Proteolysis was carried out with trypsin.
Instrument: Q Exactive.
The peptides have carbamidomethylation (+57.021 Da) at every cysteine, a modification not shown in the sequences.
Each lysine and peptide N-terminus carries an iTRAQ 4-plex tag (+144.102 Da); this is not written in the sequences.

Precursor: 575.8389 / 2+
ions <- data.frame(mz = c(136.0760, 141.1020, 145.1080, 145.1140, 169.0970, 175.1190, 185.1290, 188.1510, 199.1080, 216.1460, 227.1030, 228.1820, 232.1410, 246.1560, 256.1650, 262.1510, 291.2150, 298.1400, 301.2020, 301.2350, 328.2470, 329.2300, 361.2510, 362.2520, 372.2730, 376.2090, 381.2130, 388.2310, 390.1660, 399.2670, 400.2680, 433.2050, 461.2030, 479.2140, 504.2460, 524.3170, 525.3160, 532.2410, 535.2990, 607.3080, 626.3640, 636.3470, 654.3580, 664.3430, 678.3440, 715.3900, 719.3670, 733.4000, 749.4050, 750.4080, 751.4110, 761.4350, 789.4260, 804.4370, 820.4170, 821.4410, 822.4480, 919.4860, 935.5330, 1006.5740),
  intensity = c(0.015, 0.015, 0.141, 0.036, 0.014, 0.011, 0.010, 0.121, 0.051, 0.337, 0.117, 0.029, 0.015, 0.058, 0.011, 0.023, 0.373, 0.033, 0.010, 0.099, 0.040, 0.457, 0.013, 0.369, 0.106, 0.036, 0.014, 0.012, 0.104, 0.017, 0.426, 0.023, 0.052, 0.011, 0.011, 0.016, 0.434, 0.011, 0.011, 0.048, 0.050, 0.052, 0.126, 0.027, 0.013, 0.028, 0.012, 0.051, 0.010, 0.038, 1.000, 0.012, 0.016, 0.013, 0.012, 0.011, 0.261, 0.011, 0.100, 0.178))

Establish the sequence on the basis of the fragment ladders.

Taking the precursor at m/z 575.8389 with its charge of 2+, we get a neutral mass of 1149.663 Da.

From the C-terminus, the y series, with water plus one proton (19.018) as its origin:
y1 291.2150: +272.1972 = K(+144.10)
y2 362.2520: +71.0370 = A
y3 525.3160: +163.0640 = Y
y4 654.3580: +129.0420 = E
y5 751.4110: +97.0530 = P
y6 822.4480: +71.0370 = A
y7 935.5330: +113.0850 = L/I
Step from the final y ion to the whole peptide (MH+): 215.14 = A with the terminal +144.10

b ladder from the N-terminus, baseline proton = 1.007:
b1 216.1460: +215.1387 = A with the terminal +144.10
b2 329.2300: +113.0840 = L/I
b3 400.2680: +71.0380 = A
b5 626.3640: +226.0960 = a gap that fits E + P (order open)
b6 789.4260: +163.0620 = Y
From the last b ion up to MH+ less water: 343.23 = a gap that fits A + K(+144.10) (order open)

The peptide in the match is ALAPEYAK, at 1149.664 Da by calculation. The mass differences alone cannot distinguish L from I.

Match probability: 99%
Peak labels:
- Imm-Y, 136.0760
- internal AP-CO, 141.1020
- tag ion, 145.1080
- internal AP, 169.0970
- internal LA, 185.1290
- a1, 188.1510
- internal PE-CO, 199.1080
- b1, 216.1460
- internal PE, 227.1030
- y1, 291.2150
- internal APE, 298.1400
- a2, 301.2350
- b2, 329.2300
- y2, 362.2520
- a3, 372.2730
- y5(2+), 376.2090
- internal PEY, 390.1660
- b3, 400.2680
- internal APEY, 461.2030
- y3, 525.3160
- b5, 626.3640
- y4-H2O, 636.3470
- y4, 654.3580
- y5-H2O, 733.4000
- y5, 751.4110
- a6, 761.4350
- b6, 789.4260
- y6-H2O, 804.4370
- y6, 822.4480
- y7, 935.5330